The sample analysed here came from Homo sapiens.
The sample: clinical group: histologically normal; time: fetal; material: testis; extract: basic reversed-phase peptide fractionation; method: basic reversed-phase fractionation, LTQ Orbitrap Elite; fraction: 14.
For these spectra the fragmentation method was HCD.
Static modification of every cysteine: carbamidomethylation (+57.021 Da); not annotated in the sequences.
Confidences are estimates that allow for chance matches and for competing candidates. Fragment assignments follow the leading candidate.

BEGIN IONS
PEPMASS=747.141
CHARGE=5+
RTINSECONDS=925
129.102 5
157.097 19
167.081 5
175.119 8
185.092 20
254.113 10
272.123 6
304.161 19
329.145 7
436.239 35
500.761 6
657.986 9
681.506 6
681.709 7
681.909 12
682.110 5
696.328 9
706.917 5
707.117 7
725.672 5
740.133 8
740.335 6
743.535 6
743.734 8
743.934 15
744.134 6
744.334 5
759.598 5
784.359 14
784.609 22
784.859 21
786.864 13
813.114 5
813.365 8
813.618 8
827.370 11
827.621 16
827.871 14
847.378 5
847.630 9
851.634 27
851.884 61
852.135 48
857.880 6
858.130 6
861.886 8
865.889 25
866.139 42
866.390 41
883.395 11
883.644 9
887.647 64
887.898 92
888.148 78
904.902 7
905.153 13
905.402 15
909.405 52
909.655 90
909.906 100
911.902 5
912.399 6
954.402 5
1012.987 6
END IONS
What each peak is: 175.119 y1, 304.161 y2, 436.239 y7++, 500.761 y8++, 786.864 y13++, 657.986 y16+++, 696.328 y17+++, 185.092 b2, 272.123 b3, 329.145 b4, 954.402 b27+++, 167.081 b2-H2O, 254.113 b3-H2O, 157.097 a2, 743.535 precursor-H2O^5, 743.734 precursor-NH3^5, 743.934 precursor-NH3^5 13C, 744.134 precursor-NH3^5 13C2, 744.334 precursor-NH3^5 13C3
Proposed sequence: PSSGPGDTSSSAAEREEDRKDGEEQEEPRGKEER
Assignment confidence: 90%
Chemical formula: C146H235N49O66; Intensity explained: 17%; Backbone bonds with an ion: 10 of 33; Species: Homo sapiens; Order not shown by the fragments: P1-S2, P5-E17, R19-D21, G22-E26, P28-E32